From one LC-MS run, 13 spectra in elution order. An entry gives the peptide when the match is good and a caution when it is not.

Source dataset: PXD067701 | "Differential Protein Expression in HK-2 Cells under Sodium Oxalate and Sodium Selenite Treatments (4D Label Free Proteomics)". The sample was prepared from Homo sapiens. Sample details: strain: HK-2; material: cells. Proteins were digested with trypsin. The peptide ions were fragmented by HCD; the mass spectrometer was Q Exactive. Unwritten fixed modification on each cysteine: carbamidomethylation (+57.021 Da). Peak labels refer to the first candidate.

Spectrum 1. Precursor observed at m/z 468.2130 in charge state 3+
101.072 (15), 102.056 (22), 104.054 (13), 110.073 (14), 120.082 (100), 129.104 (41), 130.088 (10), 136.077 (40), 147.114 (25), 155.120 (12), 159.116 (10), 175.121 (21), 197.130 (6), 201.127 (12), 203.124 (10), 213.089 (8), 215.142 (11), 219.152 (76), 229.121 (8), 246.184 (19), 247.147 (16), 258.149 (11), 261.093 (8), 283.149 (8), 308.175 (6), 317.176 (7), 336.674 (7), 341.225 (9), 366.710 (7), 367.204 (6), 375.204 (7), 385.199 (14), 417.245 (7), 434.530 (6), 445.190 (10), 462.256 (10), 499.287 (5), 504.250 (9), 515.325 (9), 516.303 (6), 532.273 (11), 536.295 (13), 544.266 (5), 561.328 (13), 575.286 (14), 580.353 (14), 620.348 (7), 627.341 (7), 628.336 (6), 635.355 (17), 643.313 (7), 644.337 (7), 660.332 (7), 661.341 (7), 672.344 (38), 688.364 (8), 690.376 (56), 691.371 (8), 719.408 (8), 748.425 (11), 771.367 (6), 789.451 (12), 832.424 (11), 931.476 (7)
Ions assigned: 147.114 is y1 +K | 129.104 is y1-H2O | 130.088 is y1-NH3 | 102.056 is immonium E | 104.054 is immonium M | 136.077 is immonium Y
ID: TPDMMEEMYKK [outside chance]
Precursor neutral mass: 1401.617 Da

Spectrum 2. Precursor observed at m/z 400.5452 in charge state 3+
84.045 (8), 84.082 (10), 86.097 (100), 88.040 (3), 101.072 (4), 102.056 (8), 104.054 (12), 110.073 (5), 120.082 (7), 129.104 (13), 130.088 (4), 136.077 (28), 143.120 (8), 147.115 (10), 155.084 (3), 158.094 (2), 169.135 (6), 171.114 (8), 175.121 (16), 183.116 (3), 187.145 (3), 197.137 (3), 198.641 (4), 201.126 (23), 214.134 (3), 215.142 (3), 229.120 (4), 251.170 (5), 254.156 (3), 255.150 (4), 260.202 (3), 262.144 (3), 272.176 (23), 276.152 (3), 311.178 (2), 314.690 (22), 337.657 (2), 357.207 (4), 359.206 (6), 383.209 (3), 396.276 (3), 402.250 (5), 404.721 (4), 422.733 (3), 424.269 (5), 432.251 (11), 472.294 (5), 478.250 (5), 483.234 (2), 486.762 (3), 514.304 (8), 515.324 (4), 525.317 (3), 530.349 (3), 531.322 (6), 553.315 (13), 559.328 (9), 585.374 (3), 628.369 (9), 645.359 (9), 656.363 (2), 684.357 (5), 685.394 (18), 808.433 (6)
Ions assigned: 175.121 is y1 +R | 530.349 is y4 +LNK | 645.359 is y5 +D | 808.433 is y6 +Y | 404.721 is y6²⁺ | 158.094 is y1-NH3 | 84.082 is immonium K-NH3 | 86.097 is immonium L/I | 88.040 is immonium D | 136.077 is immonium Y
ID: YDIYDLNKR [uncertain]
Precursor neutral mass: 1198.614 Da

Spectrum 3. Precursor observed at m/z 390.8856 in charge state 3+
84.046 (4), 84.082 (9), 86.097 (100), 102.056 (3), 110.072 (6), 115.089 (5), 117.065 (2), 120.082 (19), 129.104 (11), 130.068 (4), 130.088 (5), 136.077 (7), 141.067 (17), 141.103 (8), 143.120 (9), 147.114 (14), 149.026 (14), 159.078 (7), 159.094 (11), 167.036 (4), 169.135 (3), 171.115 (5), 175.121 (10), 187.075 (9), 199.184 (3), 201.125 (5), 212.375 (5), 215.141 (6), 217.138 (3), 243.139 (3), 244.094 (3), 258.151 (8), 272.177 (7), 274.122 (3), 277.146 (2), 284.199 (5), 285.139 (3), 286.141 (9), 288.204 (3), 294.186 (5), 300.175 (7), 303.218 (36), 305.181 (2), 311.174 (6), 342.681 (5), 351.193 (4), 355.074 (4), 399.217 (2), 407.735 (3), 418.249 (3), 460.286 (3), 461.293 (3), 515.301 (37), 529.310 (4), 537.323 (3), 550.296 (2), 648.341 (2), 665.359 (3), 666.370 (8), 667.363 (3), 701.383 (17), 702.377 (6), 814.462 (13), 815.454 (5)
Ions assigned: 175.121 is y1 +R | 303.218 is y2 +K | 418.249 is y3 +D | 515.301 is y4 +P | 258.151 is y4²⁺ | 701.383 is y5 +W | 351.193 is y5²⁺ | 814.462 is y6 +L | 407.735 is y6²⁺ | 550.296 is y9²⁺ +DGI | 187.075 is b2 +AD | 244.094 is b3 +G | 342.681 is y5-NH3²⁺ | 399.217 is y6-NH3²⁺ | 159.078 is a2 | 143.120 is GI-CO internal | 171.115 is GI internal | 272.177 is LW-CO internal | 284.199 is GIL internal | 286.141 is DGI internal | 300.175 is LW internal | 84.082 is immonium K-NH3 | 86.097 is immonium L/I | 159.094 is immonium W
ID: ADGILWPDKR [secure]
Elemental formula: C53H83N15O15
Calculated mass: 1169.6193 Da
Intensity explained: 60%
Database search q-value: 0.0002
Source protein: Procollagen-lysine,2-oxoglutarate 5-dioxygenase 2 (PLOD2, O00469)
Precursor neutral mass: 1169.635 Da
Termini: one end was not made by the enzyme
Order not fixed by the main ion series: none

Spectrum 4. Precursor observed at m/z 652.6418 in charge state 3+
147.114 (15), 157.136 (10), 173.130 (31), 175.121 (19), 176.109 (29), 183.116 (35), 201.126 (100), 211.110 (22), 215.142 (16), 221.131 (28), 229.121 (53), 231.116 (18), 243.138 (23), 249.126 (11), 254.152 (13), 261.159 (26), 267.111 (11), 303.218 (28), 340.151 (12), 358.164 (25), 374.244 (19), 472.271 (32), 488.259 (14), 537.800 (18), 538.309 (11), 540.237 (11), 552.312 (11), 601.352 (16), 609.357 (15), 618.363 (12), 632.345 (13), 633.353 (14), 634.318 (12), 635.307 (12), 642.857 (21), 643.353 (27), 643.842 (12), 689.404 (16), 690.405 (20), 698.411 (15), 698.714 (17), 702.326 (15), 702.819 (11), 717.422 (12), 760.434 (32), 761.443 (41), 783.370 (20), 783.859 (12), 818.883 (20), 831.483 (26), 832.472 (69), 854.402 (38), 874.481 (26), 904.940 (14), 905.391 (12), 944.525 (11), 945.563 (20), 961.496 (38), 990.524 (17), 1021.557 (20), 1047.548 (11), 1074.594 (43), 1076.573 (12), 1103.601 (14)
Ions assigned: 175.121 is y1 +R | 488.259 is y4 +AQN | 601.352 is y5 +L | 874.481 is y8 +SSV | 1021.557 is y9 +F | 783.370 is y13²⁺ | 818.883 is y14²⁺ +A | 854.402 is y15²⁺ +A | 904.940 is y16²⁺ +T | 249.126 is b2 +FT | 231.116 is b2-H2O | 221.131 is a2
ID: FTAACCSHFSSVLAQNR [probable]
Elemental formula: C82H126N26O26S2
Calculated mass: 1954.8778 Da
Intensity explained: 18%
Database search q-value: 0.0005
Source protein: Ribonuclease inhibitor (RNH1, P13489)
Precursor neutral mass: 1954.904 Da
Termini: one end was not made by the enzyme
Order not fixed by the main ion series: C5-H8, S10-V12, A14-N16

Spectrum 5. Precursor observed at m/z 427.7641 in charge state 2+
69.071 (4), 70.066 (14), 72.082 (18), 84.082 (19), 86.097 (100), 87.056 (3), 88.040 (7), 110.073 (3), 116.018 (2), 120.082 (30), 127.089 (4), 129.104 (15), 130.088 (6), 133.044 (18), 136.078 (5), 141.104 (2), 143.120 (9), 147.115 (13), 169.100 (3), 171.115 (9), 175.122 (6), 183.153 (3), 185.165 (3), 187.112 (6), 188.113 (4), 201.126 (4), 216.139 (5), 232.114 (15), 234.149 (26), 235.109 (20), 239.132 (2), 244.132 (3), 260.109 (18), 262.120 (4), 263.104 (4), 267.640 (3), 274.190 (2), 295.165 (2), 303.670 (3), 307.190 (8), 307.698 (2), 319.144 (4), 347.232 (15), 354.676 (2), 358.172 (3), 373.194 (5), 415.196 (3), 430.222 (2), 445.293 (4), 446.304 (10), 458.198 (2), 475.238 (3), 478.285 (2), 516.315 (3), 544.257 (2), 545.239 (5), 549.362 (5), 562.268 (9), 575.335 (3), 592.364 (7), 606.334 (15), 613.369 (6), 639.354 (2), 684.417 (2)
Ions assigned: 175.122 is y1 +R | 274.190 is y2 +V | 516.315 is y4 +LE | 613.369 is y5 +P | 307.190 is y5²⁺ | 684.417 is y6 +A | 171.115 is b2 +GL | 143.120 is a2 | 70.066 is immonium P | 72.082 is immonium V | 86.097 is immonium L/I
ID: GLAPLEVR [uncertain]; else GLHTVLSK [outside chance]
Precursor neutral mass: 853.514 Da

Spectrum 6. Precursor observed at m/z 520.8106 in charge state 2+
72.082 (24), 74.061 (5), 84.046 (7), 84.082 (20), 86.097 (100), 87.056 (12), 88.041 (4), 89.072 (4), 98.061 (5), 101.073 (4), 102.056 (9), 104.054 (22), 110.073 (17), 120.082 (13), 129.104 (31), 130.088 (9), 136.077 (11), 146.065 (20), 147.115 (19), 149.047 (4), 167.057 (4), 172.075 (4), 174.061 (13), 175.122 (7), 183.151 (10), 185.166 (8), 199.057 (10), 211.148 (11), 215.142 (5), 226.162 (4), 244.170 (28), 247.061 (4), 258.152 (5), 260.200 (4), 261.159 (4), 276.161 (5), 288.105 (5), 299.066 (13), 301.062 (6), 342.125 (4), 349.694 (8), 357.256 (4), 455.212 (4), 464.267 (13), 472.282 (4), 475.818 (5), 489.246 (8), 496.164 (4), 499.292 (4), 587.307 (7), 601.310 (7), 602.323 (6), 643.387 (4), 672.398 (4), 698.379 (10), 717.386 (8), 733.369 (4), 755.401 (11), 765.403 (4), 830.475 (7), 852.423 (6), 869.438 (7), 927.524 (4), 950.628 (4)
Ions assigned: 147.115 is y1 +K | 276.161 is y2 +E | 717.386 is y6 | 830.475 is y7 +L | 927.524 is y8 +P | 464.267 is y8²⁺ | 211.148 is b2 +LP | 129.104 is y1-H2O | 130.088 is y1-NH3 | 258.152 is y2-H2O | 183.151 is a2 | 72.082 is immonium V | 84.046 is immonium E-H2O | 84.082 is immonium K-NH3 | 86.097 is immonium L/I | 88.041 is immonium D | 101.073 is immonium Q | 102.056 is immonium E
ID: LPLVQVDEK [favoured]
Precursor neutral mass: 1039.607 Da

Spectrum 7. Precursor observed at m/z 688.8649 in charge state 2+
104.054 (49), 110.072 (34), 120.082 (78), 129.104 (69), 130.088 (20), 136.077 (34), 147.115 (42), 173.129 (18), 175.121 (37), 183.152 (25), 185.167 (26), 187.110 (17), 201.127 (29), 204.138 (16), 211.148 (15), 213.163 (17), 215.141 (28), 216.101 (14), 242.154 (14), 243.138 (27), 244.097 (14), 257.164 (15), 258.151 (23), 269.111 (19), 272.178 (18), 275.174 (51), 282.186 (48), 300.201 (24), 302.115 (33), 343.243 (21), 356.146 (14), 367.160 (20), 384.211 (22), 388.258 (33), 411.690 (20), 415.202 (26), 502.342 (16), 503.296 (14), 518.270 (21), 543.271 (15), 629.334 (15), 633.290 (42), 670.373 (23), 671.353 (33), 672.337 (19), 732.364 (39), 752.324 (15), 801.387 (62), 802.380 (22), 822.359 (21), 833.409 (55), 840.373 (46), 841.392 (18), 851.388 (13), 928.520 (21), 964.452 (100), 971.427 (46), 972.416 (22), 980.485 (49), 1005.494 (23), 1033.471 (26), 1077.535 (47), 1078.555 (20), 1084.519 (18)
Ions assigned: 175.121 is y1 +R | 272.178 is y2 +P | 629.334 is y5 +EEV | 801.387 is y7 +GD | 964.452 is y8 +Y | 1077.535 is y9 +L | 201.127 is b2 +IS | 282.186 is b3-H2O | 173.129 is a2 | 136.077 is immonium Y
ID: ISVLYGDEEVPR [secure]
Elemental formula: C61H97N15O21
Calculated mass: 1375.6983 Da
Intensity explained: 22%
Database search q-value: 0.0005
Source protein: Filamin-A (FLNA, P21333)
Precursor neutral mass: 1375.715 Da
Termini: one end was not made by the enzyme
Order not fixed by the main ion series: I1-S2, G6-D7, E8-V10

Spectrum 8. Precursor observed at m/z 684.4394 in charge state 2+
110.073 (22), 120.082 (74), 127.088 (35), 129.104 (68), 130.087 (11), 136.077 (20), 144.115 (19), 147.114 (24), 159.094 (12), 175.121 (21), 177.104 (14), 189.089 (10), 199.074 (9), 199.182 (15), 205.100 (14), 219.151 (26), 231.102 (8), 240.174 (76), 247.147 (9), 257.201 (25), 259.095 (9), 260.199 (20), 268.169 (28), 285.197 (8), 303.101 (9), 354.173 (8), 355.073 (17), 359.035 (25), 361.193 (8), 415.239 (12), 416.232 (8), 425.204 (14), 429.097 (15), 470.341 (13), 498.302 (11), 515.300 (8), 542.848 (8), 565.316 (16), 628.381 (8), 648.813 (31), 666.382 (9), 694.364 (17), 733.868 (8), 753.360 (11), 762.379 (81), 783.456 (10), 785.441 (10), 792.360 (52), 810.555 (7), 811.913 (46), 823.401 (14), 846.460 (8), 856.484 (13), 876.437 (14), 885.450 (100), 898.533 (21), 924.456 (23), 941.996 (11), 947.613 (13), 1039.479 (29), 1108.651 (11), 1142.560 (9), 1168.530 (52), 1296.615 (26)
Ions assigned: 147.114 is y1 +K | 260.199 is y2 +L | 470.341 is y4 +PI | 810.555 is y8 | 947.613 is y9 +H | 542.848 is y10²⁺ +H | 785.441 is b8 | 898.533 is b9 +L | 498.302 is b10²⁺ +P | 1108.651 is b11 +I | 129.104 is y1-H2O | 130.087 is y1-NH3 | 110.073 is immonium H
ID: IGIHHGGLLPILK [probable]
Elemental formula: C65H110N18O14
Calculated mass: 1366.8449 Da
Intensity explained: 17%
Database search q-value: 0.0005
Source protein: Exosome RNA helicase MTR4 (MTREX, P42285)
Precursor neutral mass: 1366.864 Da
Termini: one end was not made by the enzyme
Order not fixed by the main ion series: I1-I3, G6-L8

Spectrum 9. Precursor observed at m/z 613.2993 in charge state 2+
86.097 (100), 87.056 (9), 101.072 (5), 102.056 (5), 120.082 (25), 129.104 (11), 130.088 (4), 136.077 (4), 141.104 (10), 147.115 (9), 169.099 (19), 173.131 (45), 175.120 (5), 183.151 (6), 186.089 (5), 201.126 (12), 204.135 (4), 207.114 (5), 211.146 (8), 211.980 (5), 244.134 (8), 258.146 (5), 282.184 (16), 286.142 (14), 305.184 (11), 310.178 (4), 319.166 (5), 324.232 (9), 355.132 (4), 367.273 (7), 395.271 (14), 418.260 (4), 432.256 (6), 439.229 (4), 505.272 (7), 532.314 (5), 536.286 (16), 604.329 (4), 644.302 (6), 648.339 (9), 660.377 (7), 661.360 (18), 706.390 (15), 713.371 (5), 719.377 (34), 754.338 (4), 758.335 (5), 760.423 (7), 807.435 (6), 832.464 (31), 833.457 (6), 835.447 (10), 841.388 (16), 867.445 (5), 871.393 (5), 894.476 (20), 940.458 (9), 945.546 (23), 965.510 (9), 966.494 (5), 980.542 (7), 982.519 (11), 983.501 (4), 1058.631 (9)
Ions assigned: 147.115 is y1 +K | 310.178 is y2 +Y | 439.229 is y3 +E | 754.338 is y5 +WE | 841.388 is y6 +S | 940.458 is y7 +V | 286.142 is b3 +DGL | 129.104 is y1-H2O | 130.088 is y1-NH3 | 258.146 is a3 | 86.097 is immonium L/I | 102.056 is immonium E | 136.077 is immonium Y
ID: DGLVSWEEYK [probable]
Elemental formula: C56H80N12O19
Calculated mass: 1224.5663 Da
Intensity explained: 26%
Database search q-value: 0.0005
Source protein: Calumenin (CALU, O43852)
Precursor neutral mass: 1224.584 Da
Termini: one end was not made by the enzyme
Order not fixed by the main ion series: D1-L3, W6-E7

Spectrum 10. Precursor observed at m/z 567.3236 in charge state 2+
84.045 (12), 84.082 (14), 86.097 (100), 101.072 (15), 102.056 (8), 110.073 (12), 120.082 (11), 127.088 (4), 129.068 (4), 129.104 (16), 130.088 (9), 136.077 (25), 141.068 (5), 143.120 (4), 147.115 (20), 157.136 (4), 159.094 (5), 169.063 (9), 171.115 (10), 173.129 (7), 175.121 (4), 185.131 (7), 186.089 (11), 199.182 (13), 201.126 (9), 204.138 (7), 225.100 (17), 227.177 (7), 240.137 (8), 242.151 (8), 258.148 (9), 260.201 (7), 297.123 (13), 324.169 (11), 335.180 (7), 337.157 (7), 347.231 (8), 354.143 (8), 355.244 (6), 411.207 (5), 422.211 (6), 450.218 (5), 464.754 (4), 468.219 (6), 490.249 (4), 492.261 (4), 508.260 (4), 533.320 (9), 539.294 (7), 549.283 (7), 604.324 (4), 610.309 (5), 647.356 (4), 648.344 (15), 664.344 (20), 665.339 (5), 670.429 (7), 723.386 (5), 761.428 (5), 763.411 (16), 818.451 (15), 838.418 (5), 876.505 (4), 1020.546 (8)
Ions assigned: 147.115 is y1 +K | 204.138 is y2 +G | 335.180 is y3 +M | 664.344 is y6 +SLE | 763.411 is y7 +V | 876.505 is y8 +L | 1020.546 is y10 +GS | 171.115 is b2 +LG | 258.148 is b3 +S | 670.429 is b7 | 129.104 is y1-H2O | 130.088 is y1-NH3 | 240.137 is b3-H2O | 143.120 is a2 | 84.045 is immonium E-H2O | 84.082 is immonium K-NH3 | 86.097 is immonium L/I | 102.056 is immonium E
ID: LGSLVSLEMGK [secure]
Elemental formula: C49H88N12O16S
Calculated mass: 1132.6162 Da
Intensity explained: 44%
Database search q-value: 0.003
Source protein: Alpha-aminoadipic semialdehyde dehydrogenase (ALDH7A1, P49419)
Precursor neutral mass: 1132.633 Da
Termini: one end was not made by the enzyme
Order not fixed by the main ion series: S6-L7

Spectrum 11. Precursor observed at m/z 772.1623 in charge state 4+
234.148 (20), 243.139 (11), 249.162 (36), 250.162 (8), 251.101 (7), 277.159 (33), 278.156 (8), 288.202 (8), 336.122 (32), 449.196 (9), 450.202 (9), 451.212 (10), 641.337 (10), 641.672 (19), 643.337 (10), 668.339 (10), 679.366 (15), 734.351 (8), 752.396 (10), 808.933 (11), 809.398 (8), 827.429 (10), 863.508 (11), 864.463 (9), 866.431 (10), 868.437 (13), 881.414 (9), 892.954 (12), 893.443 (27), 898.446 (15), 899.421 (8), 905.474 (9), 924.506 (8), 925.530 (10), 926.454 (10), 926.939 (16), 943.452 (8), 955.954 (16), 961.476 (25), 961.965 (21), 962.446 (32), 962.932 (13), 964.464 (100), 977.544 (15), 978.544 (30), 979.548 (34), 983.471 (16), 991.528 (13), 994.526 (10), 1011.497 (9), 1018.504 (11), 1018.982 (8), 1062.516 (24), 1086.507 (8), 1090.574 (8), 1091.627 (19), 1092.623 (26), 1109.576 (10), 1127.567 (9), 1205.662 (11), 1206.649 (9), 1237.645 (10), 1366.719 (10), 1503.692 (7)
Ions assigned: 868.437 is y7 | 1109.576 is y9 +QL | 1237.645 is y10 +Q | 866.431 is y14²⁺ | 643.337 is y16³⁺ +PV | 277.159 is b2 +LY | 249.162 is a2
ID: LYLEGTGINPVPVDLHEQQLSLNQHNR isolated at M+1 [outside chance]
Precursor neutral mass: 3084.620 Da (M+1 peak)

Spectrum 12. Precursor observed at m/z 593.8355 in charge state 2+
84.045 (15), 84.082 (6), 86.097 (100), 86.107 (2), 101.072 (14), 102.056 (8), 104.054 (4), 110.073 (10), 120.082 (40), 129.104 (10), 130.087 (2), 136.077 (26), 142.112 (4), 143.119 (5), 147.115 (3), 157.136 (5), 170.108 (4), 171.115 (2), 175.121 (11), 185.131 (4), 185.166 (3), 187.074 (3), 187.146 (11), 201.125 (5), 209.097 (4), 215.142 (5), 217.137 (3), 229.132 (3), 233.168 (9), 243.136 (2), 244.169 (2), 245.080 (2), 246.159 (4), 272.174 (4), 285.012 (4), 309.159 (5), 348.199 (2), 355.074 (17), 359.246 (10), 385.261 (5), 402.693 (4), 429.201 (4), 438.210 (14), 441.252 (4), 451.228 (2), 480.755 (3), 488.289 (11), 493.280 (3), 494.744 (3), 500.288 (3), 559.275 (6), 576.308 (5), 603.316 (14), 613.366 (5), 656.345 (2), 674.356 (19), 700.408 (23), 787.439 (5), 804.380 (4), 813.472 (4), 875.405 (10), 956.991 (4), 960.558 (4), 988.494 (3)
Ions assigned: 175.121 is y1 +R | 272.174 is y2 +P | 385.261 is y3 +L | 500.288 is y4 +D | 613.366 is y5 +L | 700.408 is y6 +S | 960.558 is y8 +FI | 209.097 is b2-H2O | 102.056 is a1 | 84.045 is immonium E-H2O | 86.097 is immonium L/I | 120.082 is immonium F
ID: EPFISLDLPR [secure]
Elemental formula: C55H87N13O16
Calculated mass: 1185.6394 Da
Intensity explained: 41%
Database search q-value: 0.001
Source protein: Tyrosine-protein phosphatase non-receptor type 13 (PTPN13, Q12923)
Precursor neutral mass: 1185.656 Da
Termini: one end was not made by the enzyme
Order not fixed by the main ion series: E1-P2, F3-I4

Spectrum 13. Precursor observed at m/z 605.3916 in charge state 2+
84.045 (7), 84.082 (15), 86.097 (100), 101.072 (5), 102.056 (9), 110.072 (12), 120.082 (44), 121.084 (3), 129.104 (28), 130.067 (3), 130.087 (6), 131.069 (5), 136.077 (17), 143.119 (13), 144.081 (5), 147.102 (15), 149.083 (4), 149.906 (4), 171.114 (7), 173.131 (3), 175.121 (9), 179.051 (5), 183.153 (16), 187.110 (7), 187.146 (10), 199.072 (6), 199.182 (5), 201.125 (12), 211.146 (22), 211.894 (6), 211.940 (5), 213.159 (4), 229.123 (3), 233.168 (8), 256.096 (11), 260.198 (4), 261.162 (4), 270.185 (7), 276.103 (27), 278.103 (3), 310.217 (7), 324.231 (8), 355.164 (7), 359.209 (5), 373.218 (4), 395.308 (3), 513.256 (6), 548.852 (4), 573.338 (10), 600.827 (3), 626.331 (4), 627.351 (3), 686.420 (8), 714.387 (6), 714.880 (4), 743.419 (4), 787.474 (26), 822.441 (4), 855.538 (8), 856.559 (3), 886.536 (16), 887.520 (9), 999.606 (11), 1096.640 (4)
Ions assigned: 175.121 is y1 +R | 359.209 is y3 +PS | 573.338 is y5 +TL | 686.420 is y6 +L | 787.474 is y7 +T | 886.536 is y8 +V | 999.606 is y9 +L | 548.852 is y10²⁺ +P | 211.146 is b2 +LP | 324.231 is b3 +L | 183.153 is a2 | 310.217 is PLV internal | 86.097 is immonium L/I
ID: LPLVTLTLPSR [secure]
Elemental formula: C56H100N14O15
Calculated mass: 1208.7493 Da
Intensity explained: 37%
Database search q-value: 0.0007
Source protein: Calcium uniporter regulatory subunit MCUb, mitochondrial (MCUB, Q9NWR8)
Precursor neutral mass: 1208.769 Da
Termini: one end was not made by the enzyme
Order not fixed by the main ion series: T7-L8, P9-S10